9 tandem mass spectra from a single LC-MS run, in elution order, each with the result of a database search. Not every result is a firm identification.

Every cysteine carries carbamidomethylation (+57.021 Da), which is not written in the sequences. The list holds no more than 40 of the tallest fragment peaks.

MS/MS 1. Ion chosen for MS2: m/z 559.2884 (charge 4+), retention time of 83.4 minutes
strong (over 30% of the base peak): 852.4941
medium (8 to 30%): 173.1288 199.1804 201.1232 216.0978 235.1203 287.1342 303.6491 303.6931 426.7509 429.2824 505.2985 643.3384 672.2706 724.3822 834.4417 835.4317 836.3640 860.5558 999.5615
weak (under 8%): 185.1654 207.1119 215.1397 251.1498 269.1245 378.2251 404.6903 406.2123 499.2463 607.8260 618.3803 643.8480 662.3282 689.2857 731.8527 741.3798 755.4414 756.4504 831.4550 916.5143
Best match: MDKAENFIASQFPHISLSAK
Confidence in the match: 90%
Elemental formula: C100H156N26O30S
Monoisotopic mass: 2233.1201 Da
Share of listed intensity explained: 56%
Bonds covered: 8 of 19
Organism: Streptococcus mutans
Marked peaks: 852.4941 y8 | 999.5615 y9 | 216.0978 internal SQ | 426.7509 y8^2 | 505.2985 y5 | 836.3640 b7 | 235.1203 internal PH | 287.1342 internal ASQ | 201.1232 y2-NH3 | 672.2706 b6-NH3 | 755.4414 y7 | 269.1245 internal ASQ-H2O | 689.2857 b6 | 378.2251 y7^2 | 618.3803 y6 | 607.8260 y11^2 | 251.1498 internal HI

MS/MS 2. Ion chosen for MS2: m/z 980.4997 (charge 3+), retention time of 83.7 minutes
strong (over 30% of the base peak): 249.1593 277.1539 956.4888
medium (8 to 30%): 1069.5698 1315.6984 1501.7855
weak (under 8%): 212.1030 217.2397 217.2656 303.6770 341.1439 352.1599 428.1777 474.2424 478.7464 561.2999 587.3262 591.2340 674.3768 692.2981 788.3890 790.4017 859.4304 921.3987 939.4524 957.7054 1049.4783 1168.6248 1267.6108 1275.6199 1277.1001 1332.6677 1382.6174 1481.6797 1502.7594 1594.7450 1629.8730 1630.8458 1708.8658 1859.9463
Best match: YLLPNESYTTQKGEFVIPANSLANNR
Confidence in the match: 90%
Elemental formula: C131H203N35O42
Monoisotopic mass: 2938.4825 Da
Share of listed intensity explained: 81%
Bonds covered: 12 of 25
Organism: Streptococcus mutans
Marked peaks: 956.4888 y9 | 249.1593 a2 | 277.1539 b2 | 1069.5698 y10 | 1501.7855 y14 | 1315.6984 y12 | 788.3890 y7 | 1275.6199 y23^2 | 478.7464 y9^2 | 212.1030 internal PN | 341.1439 internal PNE | 859.4304 y8 | 939.4524 y9-NH3 | 474.2424 y4 | 1168.6248 y11 | 428.1777 internal PNES | 587.3262 y5 | 1629.8730 y15 | 591.2340 internal PNESY

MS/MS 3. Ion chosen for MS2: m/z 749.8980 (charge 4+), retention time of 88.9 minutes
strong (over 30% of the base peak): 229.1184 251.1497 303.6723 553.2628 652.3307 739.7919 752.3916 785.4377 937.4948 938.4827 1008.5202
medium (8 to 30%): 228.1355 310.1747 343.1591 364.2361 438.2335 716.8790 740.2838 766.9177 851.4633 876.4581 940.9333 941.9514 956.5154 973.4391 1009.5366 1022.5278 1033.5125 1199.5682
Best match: TAKKPIYPSVDTMVTEGGLASVVVDQYK
Confidence in the match: 90%
Elemental formula: C134H218N32O43S
Monoisotopic mass: 2995.5576 Da
Share of listed intensity explained: 37%
Bonds covered: 8 of 27
Organism: Streptococcus mutans
Marked peaks: 937.4948 y8 | 652.3307 y5 | 938.4827 b18^2 | 553.2628 y4 | 1008.5202 y9 | 716.8790 b13^2 | 228.1355 internal GGL | 438.2335 y3 | 343.1591 internal VDQ | 310.1747 y2

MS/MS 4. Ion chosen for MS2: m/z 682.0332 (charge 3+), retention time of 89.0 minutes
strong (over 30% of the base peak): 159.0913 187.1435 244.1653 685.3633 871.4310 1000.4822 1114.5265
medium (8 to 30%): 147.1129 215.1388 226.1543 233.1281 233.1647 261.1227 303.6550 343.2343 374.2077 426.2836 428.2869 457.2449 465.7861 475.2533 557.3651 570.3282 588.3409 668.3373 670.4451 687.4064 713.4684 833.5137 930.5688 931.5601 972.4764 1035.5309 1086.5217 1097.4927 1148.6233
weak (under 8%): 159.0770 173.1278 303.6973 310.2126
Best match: RLGVSGDWENPYITLVPK
Confidence in the match: 99%
Elemental formula: C94H146N24O27
Monoisotopic mass: 2043.0789 Da
Share of listed intensity explained: 80%
Bonds covered: 12 of 17
Organism: Streptococcus mutans
Marked peaks: 685.3633 b7 | 244.1653 y2 | 159.0913 Imm-W | 187.1435 internal IT-CO | 1000.4822 b9 | 1114.5265 b10 | 871.4310 b8 | 215.1388 internal IT | 261.1227 internal PY | 930.5688 y8 | 588.3409 internal PYITL | 147.1129 y1 | 687.4064 internal PYITLV | 557.3651 y5 | 833.5137 y7 | 233.1281 internal PY-CO | 570.3282 b6 | 374.2077 internal PYI | 670.4451 y6 | 465.7861 y8^2 | 475.2533 internal PYIT | 426.2836 b4 | 343.2343 y3 | 226.1543 y2-H2O | 1097.4927 b10-NH3 | 668.3373 b7-NH3 | 310.2126 internal LVP

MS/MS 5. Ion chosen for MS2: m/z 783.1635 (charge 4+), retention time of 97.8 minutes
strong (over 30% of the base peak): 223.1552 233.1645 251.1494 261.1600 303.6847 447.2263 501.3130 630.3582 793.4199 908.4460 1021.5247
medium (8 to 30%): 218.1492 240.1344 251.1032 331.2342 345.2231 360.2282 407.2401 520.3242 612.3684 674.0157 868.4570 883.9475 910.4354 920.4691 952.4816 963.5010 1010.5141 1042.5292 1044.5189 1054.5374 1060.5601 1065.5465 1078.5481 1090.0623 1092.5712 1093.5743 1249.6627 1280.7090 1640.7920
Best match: HIGVISFNLEGLHPHDVATALDYEGVAVR
Confidence in the match: 90%
Elemental formula: C141H217N39O42
Monoisotopic mass: 3128.6043 Da
Share of listed intensity explained: 52%
Bonds covered: 14 of 28
Organism: Streptococcus mutans
Marked peaks: 908.4460 y8 | 501.3130 y5 | 793.4199 y7 | 630.3582 y6 | 223.1552 a2 | 251.1494 b2 | 1021.5247 y9 | 674.0157 y19^3 | 868.4570 b8 | 1093.5743 b10-NH3 | 407.2401 b4 | 883.9475 b16^2 | 520.3242 b5 | 1010.5141 y19^2 | 345.2231 y3 | 1280.7090 b12 | 1092.5712 y10

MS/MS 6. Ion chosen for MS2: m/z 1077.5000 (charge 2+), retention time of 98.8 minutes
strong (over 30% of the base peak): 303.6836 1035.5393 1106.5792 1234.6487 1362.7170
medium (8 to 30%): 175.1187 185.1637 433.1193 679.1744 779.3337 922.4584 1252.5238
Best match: DMSDDDLKQALSDEVVFAR
Confidence in the match: 90%
Elemental formula: C90H144N24O35S
Monoisotopic mass: 2152.9947 Da
Share of listed intensity explained: 69%
Bonds covered: 7 of 18
Organism: Streptococcus mutans
Marked peaks: 1234.6487 y11 | 1106.5792 y10 | 1362.7170 y12 | 1035.5393 y9 | 922.4584 y8 | 679.1744 b6 | 175.1187 y1 | 433.1193 internal SDDD

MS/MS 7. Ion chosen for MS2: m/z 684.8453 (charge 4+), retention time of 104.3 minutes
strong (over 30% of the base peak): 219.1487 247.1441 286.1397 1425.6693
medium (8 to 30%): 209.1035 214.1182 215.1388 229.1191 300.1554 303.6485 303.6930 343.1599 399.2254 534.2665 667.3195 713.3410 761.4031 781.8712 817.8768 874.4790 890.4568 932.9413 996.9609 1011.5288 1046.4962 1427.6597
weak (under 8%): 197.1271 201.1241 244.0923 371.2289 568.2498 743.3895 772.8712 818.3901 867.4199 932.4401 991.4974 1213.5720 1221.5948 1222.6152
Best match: FVVGEIVEMVAHPDSDHLNICQVK
Confidence in the match: 90%
Elemental formula: C120H190N32O37S2
Monoisotopic mass: 2735.3411 Da
Share of listed intensity explained: 69%
Bonds covered: 10 of 23
Organism: Streptococcus mutans
Marked peaks: 219.1487 a2 | 247.1441 b2 | 1425.6693 y12 | 286.1397 internal VGE | 300.1554 internal GEI | 761.4031 y6 | 713.3410 y12^2 | 1046.4962 y18^2 | 996.9609 y17^2 | 534.2665 y4 | 1011.5288 y8 | 229.1191 internal VE | 874.4790 y7 | 209.1035 internal AH | 781.8712 y13^2 | 932.9413 y16^2 iso1 | 201.1241 internal VE-CO | 932.4401 y16^2 | 772.8712 y13-H2O^2

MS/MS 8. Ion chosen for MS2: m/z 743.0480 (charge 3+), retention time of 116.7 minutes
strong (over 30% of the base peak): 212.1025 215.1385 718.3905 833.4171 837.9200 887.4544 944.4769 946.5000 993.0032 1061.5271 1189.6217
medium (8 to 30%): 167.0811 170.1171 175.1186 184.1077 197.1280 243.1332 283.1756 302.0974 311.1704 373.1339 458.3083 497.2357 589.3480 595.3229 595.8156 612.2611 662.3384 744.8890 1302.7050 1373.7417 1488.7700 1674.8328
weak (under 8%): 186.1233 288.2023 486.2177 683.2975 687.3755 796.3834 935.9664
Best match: EIPNVGEDALKDLDEMGIIR
Confidence in the match: 99%
Elemental formula: C95H159N25O34S
Monoisotopic mass: 2226.1202 Da
Share of listed intensity explained: 90%
Bonds covered: 16 of 19
Organism: Streptococcus mutans
Marked peaks: 215.1385 a2 | 212.1025 internal PN | 1061.5271 y9 | 993.0032 y18^2 | 1189.6217 y10 | 837.9200 y15^2 | 718.3905 y6 | 833.4171 y7 | 946.5000 y8 | 887.4544 y16^2 | 944.4769 y17^2 | 589.3480 y5 | 311.1704 internal PNV | 458.3083 y4 | 1302.7050 y11 | 1373.7417 y12 | 175.1186 y1 | 184.1077 internal PN-CO | 1674.8328 y15 | 1488.7700 y13 | 612.2611 internal PNVGED | 744.8890 y13^2 | 373.1339 internal GEDA | 662.3384 y18^3 | 243.1332 b2 | 302.0974 internal GED | 497.2357 internal PNVGE | 687.3755 y12^2 | 935.9664 y17-NH3^2 | 288.2023 y2

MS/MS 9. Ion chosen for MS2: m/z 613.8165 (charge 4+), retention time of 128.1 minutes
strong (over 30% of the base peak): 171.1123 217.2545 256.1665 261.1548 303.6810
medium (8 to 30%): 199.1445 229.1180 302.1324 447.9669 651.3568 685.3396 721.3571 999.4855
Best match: GVVVAETVEQAVEAAHEMLLDNK
Confidence in the match: 60%
Marked peaks: 261.1548 y2 | 256.1665 b3 | 999.4855 y8 | 685.3396 y12^2 | 302.1324 internal AET

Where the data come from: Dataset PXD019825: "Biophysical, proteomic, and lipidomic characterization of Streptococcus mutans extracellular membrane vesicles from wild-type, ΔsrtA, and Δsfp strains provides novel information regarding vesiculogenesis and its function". Species of origin: Streptococcus mutans serotype C. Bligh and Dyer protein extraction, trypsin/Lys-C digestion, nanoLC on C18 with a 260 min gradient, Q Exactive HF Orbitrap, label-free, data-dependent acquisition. Experimental condition: material: cytoplasmic membrane; medium: Terleckyj defined medium; genotype: wild type. Proteins were proteolysed with trypsin. The mass spectrometer used for acquisition was Q Exactive HF.